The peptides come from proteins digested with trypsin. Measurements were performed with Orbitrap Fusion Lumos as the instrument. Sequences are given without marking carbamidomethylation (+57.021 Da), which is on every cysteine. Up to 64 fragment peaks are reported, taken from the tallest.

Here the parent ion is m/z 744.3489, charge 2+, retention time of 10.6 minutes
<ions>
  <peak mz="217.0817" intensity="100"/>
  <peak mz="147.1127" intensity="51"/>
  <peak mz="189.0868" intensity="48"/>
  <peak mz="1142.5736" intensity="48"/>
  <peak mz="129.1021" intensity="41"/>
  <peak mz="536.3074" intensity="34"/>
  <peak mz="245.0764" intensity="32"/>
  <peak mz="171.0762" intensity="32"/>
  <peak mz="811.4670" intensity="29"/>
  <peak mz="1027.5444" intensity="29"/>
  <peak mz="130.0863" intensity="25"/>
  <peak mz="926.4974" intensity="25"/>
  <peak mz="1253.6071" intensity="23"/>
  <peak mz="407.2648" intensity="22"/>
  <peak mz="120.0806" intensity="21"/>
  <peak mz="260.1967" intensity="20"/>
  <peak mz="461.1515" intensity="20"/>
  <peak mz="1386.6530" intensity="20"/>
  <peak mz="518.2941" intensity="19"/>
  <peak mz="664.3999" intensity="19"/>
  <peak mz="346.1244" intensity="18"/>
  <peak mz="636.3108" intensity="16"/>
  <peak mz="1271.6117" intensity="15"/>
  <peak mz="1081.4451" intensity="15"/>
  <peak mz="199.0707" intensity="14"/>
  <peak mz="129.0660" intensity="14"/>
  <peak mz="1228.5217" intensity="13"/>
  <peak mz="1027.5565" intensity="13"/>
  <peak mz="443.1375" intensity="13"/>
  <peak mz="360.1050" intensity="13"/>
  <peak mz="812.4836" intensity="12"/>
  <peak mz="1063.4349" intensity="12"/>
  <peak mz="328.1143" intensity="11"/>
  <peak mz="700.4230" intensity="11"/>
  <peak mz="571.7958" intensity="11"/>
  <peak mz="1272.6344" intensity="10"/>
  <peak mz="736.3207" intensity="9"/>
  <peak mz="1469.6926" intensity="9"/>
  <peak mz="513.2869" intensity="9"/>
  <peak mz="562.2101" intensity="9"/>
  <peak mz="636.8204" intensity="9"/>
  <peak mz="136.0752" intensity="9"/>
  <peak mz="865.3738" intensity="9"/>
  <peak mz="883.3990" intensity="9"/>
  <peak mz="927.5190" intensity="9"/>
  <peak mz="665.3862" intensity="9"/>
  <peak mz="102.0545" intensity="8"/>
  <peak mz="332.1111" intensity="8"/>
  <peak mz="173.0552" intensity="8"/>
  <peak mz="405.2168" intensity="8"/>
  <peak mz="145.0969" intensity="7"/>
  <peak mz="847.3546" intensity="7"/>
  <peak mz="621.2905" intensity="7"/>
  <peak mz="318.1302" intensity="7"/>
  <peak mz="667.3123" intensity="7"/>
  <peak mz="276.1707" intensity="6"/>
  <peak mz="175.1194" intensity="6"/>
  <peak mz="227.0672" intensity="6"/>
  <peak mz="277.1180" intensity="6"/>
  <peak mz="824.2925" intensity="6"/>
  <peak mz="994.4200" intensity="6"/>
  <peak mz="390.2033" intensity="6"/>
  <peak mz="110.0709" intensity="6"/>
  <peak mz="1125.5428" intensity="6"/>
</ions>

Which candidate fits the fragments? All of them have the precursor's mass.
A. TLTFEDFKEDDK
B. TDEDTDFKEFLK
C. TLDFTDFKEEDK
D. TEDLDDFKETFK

B: TDEDTDFKEFLK. Totals of matched b and y ions: 2 for A, 16 for B, 2 for C and 5 for D.

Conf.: 99%
Annotation:
| m/z | ion |
|---|---|
| 102.0545 | imm. E |
| 120.0806 | imm. F |
| 129.1021 | y1-H2O |
| 130.0863 | y1-NH3 |
| 147.1127 | y1 |
| 189.0868 | a2 |
| 199.0707 | b2-H2O |
| 217.0817 | b2 |
| 227.0672 | DE-H2O internal |
| 245.0764 | DE internal |
| 260.1967 | y2 |
| 276.1707 | FK internal |
| 277.1180 | EF internal |
| 318.1302 | a3 |
| 328.1143 | b3-H2O |
| 332.1111 | DTD internal |
| 346.1244 | b3 |
| 360.1050 | DED internal |
| 390.2033 | EFL internal |
| 407.2648 | y3 |
| 443.1375 | b4-H2O |
| 461.1515 | b4 |
| 518.2941 | y4-H2O |
| 536.3074 | y4 |
| 636.3108 | y10++ |
| 664.3999 | y5 |
| 811.4670 | y6 |
| 824.2925 | b7 |
| 926.4974 | y7 |
| 1027.5444 | y8 |
| 1125.5428 | y9-NH3 |
| 1142.5736 | y9 |
| 1253.6071 | y10-H2O |
| 1271.6117 | y10 |
| 1386.6530 | y11 |